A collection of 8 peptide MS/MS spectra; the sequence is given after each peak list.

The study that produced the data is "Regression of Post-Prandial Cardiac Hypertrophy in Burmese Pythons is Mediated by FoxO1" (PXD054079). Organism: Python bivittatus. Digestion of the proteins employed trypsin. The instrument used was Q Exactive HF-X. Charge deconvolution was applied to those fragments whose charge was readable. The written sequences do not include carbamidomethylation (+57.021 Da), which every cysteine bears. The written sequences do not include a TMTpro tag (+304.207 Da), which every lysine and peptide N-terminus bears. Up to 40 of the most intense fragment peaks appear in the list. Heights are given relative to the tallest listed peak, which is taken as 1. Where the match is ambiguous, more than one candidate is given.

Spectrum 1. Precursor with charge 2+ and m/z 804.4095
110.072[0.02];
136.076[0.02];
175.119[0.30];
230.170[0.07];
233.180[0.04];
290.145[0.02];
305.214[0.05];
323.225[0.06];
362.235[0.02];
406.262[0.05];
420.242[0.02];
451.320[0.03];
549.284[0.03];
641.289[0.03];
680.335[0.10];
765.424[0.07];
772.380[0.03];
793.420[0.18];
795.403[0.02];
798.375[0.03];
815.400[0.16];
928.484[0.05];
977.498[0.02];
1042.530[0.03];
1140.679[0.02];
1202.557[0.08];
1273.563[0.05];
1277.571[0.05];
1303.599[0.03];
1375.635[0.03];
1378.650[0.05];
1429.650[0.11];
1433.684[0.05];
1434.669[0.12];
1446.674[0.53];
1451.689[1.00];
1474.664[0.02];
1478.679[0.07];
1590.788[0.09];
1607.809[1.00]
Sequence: TCNLPSNNLDR
Estimated confidence: confident, 99%
Modified residues: only the fixed ones | Formula: C59[13C]7H111N19[15N]2O23S | Calculated monoisotopic mass: 1606.8058 Da | Error: -0.8 ppm | Explained intensity: 46% | Bond coverage: 7 of 10 | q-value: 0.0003 | Order taken from the database: P5-S6, N7-L9
Ions assigned: 175.12 is y1, 290.15 is y2, 815.40 is y7, 928.48 is y8, 1042.53 is y9, 1202.56 is y10, 406.26 is b1, 680.34 is b3, 793.42 is b4, 977.50 is b6, 798.38 is y7-NH3, 765.42 is a4, 795.40 is precursor-H2O 2+, 1607.81 is precursor, 641.29 is int PSNNLD, 305.21 is tag ion

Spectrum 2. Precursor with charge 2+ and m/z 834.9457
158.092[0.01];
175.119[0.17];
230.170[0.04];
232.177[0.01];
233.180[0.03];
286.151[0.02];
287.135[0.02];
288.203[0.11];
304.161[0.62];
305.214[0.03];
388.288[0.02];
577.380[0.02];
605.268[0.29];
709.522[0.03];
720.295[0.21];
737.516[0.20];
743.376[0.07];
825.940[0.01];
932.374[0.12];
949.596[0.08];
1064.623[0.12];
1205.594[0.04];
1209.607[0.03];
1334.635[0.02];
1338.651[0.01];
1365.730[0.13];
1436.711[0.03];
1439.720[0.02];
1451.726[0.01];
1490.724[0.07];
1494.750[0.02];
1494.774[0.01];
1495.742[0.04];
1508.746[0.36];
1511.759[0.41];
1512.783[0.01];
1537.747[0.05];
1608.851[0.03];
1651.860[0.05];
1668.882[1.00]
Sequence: KPDDWDER
Estimated confidence: confident, 99%
Modified residues: only the fixed ones | Formula: C61[13C]14H115N15[15N]4O23 | Calculated monoisotopic mass: 1667.8764 Da | Error: +0.2 ppm | Explained intensity: 67% | Bond coverage: 5 of 7 | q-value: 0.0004 | Order taken from the database: P2-D3, W5-D6
Ions assigned: 175.12 is y1, 304.16 is y2, 605.27 is y4, 720.30 is y5, 932.37 is y7, 737.52 is b1, 949.60 is b3, 1064.62 is b4, 1365.73 is b6, 1494.77 is b7, 158.09 is y1-NH3, 286.15 is y2-H2O, 287.14 is y2-NH3, 709.52 is a1, 825.94 is precursor-H2O 2+, 1668.88 is precursor, 305.21 is tag ion

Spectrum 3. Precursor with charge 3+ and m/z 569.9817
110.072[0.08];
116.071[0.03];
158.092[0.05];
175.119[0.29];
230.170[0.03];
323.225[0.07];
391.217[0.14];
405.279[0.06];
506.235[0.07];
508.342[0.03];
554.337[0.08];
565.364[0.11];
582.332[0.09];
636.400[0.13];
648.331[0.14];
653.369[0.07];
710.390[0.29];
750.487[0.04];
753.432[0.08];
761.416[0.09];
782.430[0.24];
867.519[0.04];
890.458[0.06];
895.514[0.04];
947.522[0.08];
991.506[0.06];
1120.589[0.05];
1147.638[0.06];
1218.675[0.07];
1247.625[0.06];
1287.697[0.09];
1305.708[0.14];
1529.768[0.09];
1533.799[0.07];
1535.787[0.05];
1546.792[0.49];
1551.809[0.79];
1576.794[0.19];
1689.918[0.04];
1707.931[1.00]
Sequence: RQQTEISASVER
Estimated confidence: confident, 99%
Modified residues: only the fixed ones | Formula: C64[13C]7H123N21[15N]2O25 | Calculated monoisotopic mass: 1706.9236 Da | Error: -0.2 ppm | Explained intensity: 39% | Bond coverage: 9 of 11 | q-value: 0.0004 | Order taken from the database: V10-E11
Ions assigned: 175.12 is y1, 648.33 is y6, 761.42 is y7, 890.46 is y8, 991.51 is y9, 1247.63 is y11, 947.52 is b5, 1147.64 is b7, 1218.68 is b8, 1305.71 is b9, 158.09 is y1-NH3, 1287.70 is b9-H2O, 1707.93 is precursor

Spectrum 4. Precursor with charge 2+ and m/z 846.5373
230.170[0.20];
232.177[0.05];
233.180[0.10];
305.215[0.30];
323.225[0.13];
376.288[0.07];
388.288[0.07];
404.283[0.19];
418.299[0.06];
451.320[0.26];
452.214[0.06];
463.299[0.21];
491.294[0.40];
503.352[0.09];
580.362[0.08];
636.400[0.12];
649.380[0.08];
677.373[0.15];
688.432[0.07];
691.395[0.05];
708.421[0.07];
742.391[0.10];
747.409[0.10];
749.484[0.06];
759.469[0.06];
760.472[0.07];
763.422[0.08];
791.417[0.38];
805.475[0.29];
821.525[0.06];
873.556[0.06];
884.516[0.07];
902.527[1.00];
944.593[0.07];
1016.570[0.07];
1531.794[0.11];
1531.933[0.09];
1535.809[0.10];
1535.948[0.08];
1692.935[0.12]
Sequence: VVGQAIALGQK
Estimated confidence: confident, 99%
Modified residues: only the fixed ones | Formula: C64[13C]14H136N16[15N]4O20 | Calculated monoisotopic mass: 1691.0591 Da | Error: +0.6 ppm | Explained intensity: 21% | Bond coverage: 7 of 10 | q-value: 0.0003 | Order taken from the database: G3-Q4, I6-A7, G9-Q10
Ions assigned: 451.32 is y1, 636.40 is y3, 749.48 is y4, 404.28 is b1, 503.35 is b2, 688.43 is b4, 759.47 is b5, 376.29 is a1, 305.22 is tag ion

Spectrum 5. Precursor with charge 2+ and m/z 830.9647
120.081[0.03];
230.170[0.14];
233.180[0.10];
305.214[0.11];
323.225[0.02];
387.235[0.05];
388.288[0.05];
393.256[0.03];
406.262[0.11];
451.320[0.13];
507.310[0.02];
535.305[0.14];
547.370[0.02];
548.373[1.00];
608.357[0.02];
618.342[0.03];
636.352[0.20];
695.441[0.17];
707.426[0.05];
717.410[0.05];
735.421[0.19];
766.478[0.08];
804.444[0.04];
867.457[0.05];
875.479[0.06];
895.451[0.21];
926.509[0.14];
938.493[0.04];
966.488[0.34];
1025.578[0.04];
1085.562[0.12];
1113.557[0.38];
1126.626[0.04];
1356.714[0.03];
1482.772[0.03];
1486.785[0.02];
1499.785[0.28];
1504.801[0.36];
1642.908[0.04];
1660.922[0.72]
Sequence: TETVCAFPK
Estimated confidence: confident, 99%
Modified residues: only the fixed ones | Formula: C62[13C]14H123N13[15N]4O21S | Calculated monoisotopic mass: 1659.9151 Da | Error: -0.2 ppm | Explained intensity: 78% | Bond coverage: 8 of 8 | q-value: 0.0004 | Order taken from the database: none
Ions assigned: 451.32 is y1, 548.37 is y2, 695.44 is y3, 766.48 is y4, 926.51 is y5, 1025.58 is y6, 1126.63 is y7, 406.26 is b1, 535.31 is b2, 636.35 is b3, 735.42 is b4, 895.45 is b5, 966.49 is b6, 1113.56 is b7, 618.34 is b3-H2O, 717.41 is b4-H2O, 507.31 is a2, 608.36 is a3, 707.43 is a4, 867.46 is a5, 938.49 is a6, 1085.56 is a7, 1660.92 is precursor, 120.08 is F immonium, 305.21 is tag ion

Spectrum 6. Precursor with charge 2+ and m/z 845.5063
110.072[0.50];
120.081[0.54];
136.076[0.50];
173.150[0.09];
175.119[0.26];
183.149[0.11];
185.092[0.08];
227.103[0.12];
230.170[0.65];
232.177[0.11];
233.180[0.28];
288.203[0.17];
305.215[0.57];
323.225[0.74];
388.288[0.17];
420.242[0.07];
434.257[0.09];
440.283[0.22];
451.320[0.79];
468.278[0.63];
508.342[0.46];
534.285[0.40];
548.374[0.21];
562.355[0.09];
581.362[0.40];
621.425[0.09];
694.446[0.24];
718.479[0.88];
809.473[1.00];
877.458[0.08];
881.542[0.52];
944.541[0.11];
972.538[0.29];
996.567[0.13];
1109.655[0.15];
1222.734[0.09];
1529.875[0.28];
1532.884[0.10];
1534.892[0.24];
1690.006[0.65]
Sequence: YILDYPLGK
Estimated confidence: confident, 99%
Modified residues: only the fixed ones | Formula: C69[13C]14H130N12[15N]4O20 | Calculated monoisotopic mass: 1688.9998 Da | Error: -1.1 ppm | Explained intensity: 59% | Bond coverage: 8 of 8 | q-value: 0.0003 | Order taken from the database: none
Ions assigned: 451.32 is y1, 508.34 is y2, 621.43 is y3, 718.48 is y4, 881.54 is y5, 996.57 is y6, 1109.66 is y7, 1222.73 is y8, 468.28 is b1, 581.36 is b2, 694.45 is b3, 809.47 is b4, 972.54 is b5, 440.28 is a1, 944.54 is a5, 1690.01 is precursor, 136.08 is Y immonium, 305.22 is tag ion

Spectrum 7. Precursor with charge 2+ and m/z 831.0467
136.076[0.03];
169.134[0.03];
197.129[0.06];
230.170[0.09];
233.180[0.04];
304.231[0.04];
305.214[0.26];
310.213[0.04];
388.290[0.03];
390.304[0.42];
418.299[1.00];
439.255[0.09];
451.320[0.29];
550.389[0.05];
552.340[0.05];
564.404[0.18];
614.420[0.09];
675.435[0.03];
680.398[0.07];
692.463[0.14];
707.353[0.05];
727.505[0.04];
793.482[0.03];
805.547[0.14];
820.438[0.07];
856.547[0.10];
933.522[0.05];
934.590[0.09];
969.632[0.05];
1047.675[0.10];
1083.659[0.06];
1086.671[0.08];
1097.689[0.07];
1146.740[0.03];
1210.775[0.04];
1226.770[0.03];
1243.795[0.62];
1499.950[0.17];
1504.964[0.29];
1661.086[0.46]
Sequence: IPVLELQLK
Estimated confidence: confident, 99%
Modified residues: only the fixed ones | Formula: C66[13C]14H139N13[15N]4O19 | Calculated monoisotopic mass: 1660.0784 Da | Error: +0.3 ppm | Explained intensity: 81% | Bond coverage: 8 of 8 | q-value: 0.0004 | Order taken from the database: none
Ions assigned: 451.32 is y1, 564.40 is y2, 692.46 is y3, 805.55 is y4, 934.59 is y5, 1047.68 is y6, 1146.74 is y7, 1243.80 is y8, 418.30 is b1, 614.42 is b3, 727.51 is b4, 856.55 is b5, 969.63 is b6, 1097.69 is b7, 1210.78 is b8, 675.44 is y3-NH3, 1226.77 is y8-NH3, 390.30 is a1, 1661.09 is precursor, 169.13 is int PV-CO, 197.13 is int PV, 310.21 is int PVL, 439.26 is int PVLE, 552.34 is int PVLEL, 680.40 is int PVLELQ, 305.21 is tag ion

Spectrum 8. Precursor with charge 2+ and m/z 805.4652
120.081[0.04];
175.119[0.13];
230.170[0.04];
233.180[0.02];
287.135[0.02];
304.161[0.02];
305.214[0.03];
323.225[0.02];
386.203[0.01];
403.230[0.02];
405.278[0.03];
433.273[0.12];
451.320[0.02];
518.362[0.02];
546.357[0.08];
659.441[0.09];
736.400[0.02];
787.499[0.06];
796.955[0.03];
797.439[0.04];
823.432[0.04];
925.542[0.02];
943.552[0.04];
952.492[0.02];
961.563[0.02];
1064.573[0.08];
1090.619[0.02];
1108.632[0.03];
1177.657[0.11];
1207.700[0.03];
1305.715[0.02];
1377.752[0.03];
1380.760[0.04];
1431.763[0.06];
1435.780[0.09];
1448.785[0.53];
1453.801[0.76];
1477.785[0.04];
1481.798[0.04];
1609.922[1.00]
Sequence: QLIQSSFVVER
Estimated confidence: confident, 99%
Modified residues: only the fixed ones | Formula: C66[13C]7H121N17[15N]2O21 | Calculated monoisotopic mass: 1608.9160 Da | Error: -0.1 ppm | Explained intensity: 54% | Bond coverage: 10 of 10 | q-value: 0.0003 | Order taken from the database: none
Ions assigned: 175.12 is y1, 304.16 is y2, 403.23 is y3, 736.40 is y6, 823.43 is y7, 1064.57 is y9, 1177.66 is y10, 433.27 is b1, 546.36 is b2, 659.44 is b3, 787.50 is b4, 961.56 is b6, 1108.63 is b7, 1207.70 is b8, 287.14 is y2-NH3, 386.20 is y3-NH3, 943.55 is b6-H2O, 1090.62 is b7-H2O, 405.28 is a1, 518.36 is a2, 796.96 is precursor-NH3 2+, 1609.92 is precursor, 120.08 is F immonium, 305.21 is tag ion